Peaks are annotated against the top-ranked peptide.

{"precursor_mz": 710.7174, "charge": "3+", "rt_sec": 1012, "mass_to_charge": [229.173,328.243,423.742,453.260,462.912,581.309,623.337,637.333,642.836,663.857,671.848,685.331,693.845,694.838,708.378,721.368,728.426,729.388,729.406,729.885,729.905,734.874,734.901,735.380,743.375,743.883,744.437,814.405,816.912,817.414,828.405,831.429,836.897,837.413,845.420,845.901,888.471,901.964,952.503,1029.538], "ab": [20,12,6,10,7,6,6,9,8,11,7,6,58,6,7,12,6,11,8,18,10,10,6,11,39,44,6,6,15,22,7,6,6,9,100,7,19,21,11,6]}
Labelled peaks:
* 708.378 = b6
* 845.420 = b7
* 1029.538 = b9
* 693.845 = b12++
* 743.375 = b13++
* 816.912 = b14++
* 901.964 = b16++
* 828.405 = b7-NH3
* 685.331 = b12-NH3++
* 734.874 = b13-NH3++
* 836.897 = b15-NH3++
* 735.380 = b13-NH3++ M+1
* 743.883 = b13++ M+1
* 817.414 = b14++ M+1
Call: TELHLNHLAENNVFGIVPL (0.90)
PTMs: none; Molecular formula: C97H152N26O28; Share of listed intensity explained: 59%; Bond coverage: 7 of 18; From protein: Unconventional myosin-XVIIIa (Myo18a, Q9JMH9); Organism: Mus musculus; Measured neutral mass: 2129.130 Da; Cleavage: one end was not made by the enzyme

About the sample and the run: The sample was obtained from Mus musculus. Experimental condition: method: nanoLC-MS/MS, timsTOF Pro. Digested with trypsin.